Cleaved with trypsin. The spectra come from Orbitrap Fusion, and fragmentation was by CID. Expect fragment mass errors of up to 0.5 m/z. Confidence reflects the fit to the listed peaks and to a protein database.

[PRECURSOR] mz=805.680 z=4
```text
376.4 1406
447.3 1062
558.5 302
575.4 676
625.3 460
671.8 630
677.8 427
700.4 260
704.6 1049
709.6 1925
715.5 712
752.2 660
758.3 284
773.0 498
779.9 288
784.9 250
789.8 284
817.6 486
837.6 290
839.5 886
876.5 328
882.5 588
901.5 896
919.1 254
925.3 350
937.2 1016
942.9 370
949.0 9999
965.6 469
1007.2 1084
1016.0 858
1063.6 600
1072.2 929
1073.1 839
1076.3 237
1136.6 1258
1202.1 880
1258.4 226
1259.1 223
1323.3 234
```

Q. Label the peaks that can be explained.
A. 376.4 is y1, 447.3 is y2, 575.4 is y3, 704.6 is y4, 715.5 is b8^2, 773.0 is b9^2, 817.6 is y5, 837.6 is b10^2, 901.5 is b11^2, 937.2 is b12^2, 949.0 is b21^3, 965.6 is b13^2, 1007.2 is b14-18^2, 1016.0 is b14^2, 1063.6 is b15-18^2, 1136.6 is b16^2, 1202.1 is b17^2, 1323.3 is b19^2

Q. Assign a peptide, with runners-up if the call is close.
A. [+229.1629]-VK[+229.1629]DQEEELDEQAGTIQMLEQAK[+229.1629]
Match probability: 99%
Competing matches: nothing close